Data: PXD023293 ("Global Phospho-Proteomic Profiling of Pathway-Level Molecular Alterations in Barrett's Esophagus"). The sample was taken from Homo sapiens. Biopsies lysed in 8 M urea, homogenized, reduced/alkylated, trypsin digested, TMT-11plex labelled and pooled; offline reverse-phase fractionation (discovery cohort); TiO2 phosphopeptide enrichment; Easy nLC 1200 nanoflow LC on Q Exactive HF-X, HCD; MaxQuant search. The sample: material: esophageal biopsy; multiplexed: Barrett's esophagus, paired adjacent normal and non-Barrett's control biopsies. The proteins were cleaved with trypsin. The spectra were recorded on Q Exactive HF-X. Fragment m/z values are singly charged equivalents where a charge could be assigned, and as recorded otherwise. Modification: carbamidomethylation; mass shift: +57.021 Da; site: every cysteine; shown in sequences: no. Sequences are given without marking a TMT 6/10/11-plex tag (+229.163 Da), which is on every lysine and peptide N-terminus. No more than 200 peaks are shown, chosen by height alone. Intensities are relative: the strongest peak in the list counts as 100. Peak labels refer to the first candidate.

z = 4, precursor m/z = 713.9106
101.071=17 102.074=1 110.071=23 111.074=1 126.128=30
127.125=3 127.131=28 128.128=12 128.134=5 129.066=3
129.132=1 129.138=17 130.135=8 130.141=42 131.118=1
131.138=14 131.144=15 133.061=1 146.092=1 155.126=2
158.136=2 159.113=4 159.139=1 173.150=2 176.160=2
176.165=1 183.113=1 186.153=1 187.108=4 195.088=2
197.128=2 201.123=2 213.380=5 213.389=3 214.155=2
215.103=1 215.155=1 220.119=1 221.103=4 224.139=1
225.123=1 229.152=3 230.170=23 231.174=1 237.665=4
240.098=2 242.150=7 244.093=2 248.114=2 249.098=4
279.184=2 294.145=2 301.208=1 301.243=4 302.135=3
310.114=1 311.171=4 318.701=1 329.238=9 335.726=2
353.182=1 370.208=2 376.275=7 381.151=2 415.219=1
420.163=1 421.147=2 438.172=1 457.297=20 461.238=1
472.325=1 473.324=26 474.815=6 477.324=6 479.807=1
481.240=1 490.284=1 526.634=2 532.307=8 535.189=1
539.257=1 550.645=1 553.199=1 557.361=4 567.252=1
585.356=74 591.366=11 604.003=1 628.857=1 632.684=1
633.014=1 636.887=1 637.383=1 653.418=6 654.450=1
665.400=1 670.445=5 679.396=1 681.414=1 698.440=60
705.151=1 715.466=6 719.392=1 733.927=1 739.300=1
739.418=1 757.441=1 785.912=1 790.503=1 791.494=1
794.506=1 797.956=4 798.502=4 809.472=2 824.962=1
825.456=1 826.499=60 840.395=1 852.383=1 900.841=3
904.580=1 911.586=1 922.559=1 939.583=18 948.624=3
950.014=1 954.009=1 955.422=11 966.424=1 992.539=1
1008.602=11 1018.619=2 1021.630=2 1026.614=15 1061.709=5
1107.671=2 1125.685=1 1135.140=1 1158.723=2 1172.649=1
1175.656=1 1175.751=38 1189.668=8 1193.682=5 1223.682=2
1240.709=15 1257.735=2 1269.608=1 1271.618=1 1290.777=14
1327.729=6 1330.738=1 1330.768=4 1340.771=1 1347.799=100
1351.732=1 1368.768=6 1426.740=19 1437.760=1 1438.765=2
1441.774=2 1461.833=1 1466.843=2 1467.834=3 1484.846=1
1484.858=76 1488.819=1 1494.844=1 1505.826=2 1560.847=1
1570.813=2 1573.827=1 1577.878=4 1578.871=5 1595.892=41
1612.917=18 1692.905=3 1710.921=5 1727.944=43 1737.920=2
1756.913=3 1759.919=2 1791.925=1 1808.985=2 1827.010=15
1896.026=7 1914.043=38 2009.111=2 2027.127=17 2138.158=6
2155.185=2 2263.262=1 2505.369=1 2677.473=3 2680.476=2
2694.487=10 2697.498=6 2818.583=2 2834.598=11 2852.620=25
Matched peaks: y1 +K = 376.275 | y2 +T = 477.324 | y3 +N = 591.366 | y4 +K = 948.624 | y4(2+) = 474.815 | y5 +L = 1061.709 | y6 +N = 1175.751 | y7 +D = 1290.777 | y8 +G = 1347.799 | y9 +H = 1484.858 | y10 +Q = 1612.917 | y11 +D = 1727.944 | y12 +V = 1827.010 | y13 +S = 1914.043 | y14 +I = 2027.127 | y15 +Q = 2155.185 | b1 +V = 329.238 | b2 +Q = 457.297 | b3 +Q = 585.356 | b4 +L = 698.440 | b5 +Q = 826.499 | b6 +I = 939.583 | b7 +S = 1026.614 | b8 +V = 1125.685 | b9 +D = 1240.709 | b10 +Q = 1368.768 | b11 +H = 1505.826 | b14 +GDN = 1791.925 | y6-NH3 = 1158.723 | y7-H2O(2+) = 636.887 | y8-NH3 = 1330.768 | y8-H2O(2+) = 665.400 | y9-H2O = 1466.843 | y9-NH3 = 1467.834 | y9-H2O(2+) = 733.927 | y10-NH3 = 1595.892 | y10-H2O(2+) = 797.956 | y11-NH3 = 1710.921 | y13-H2O = 1896.026 | y14-H2O = 2009.111 | y15-NH3 = 2138.158 | y17-H2O(2+) = 1189.668 | b4-NH3 = 681.414 | b5-NH3 = 809.472 | b6-NH3 = 922.559 | b7-H2O = 1008.602 | b8-H2O = 1107.671 | b9-NH3 = 1223.682 | b10-NH3 = 1351.732 | a1 = 301.243 | a3 = 557.361 | a4 = 670.445 | a5 = 798.502 | a6 = 911.586 | a10 = 1340.771 | parent = 2852.620 | internal SV-CO = 159.113 | internal IS-H2O = 183.113 | internal SV = 187.108 | internal HG = 195.088 | internal IS = 201.123 | internal QL-CO = 214.155 | internal VD = 215.103 | internal QL = 242.150 | internal DQ = 244.093 | internal SVD = 302.135 | internal HGD = 310.114 | internal QQL = 370.208 | internal DQH = 381.151 | internal ISVD = 415.219 | internal DQHG = 438.172 | immonium Q = 101.071 | immonium H = 110.071 | whole tag = 230.170 | reporter = 126.128 | reporter = 127.125 | reporter = 127.131 | reporter = 128.128 | reporter = 128.134 | reporter = 129.132 | reporter = 129.138 | reporter = 130.135 | reporter = 130.141 | reporter = 131.138 | reporter = 131.144 | immonium Q isotope = 102.074 | immonium H isotope = 111.074 | whole tag isotope = 231.174 | y7-H2O(2+) isotope = 637.383
Hits:
  VQQLQISVDQHGDNLKNTK (firm)
Mods: only the fixed ones
Calculated mass: 2851.6124 Da
Mass error: +0.3 ppm
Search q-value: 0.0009
From protein: Keratin, type II cytoskeletal 4 (KRT4, P19013)
Protein positions: 334-352
Species: Homo sapiens
Precursor neutral mass: 2851.613 Da
Stretches of unproven order: none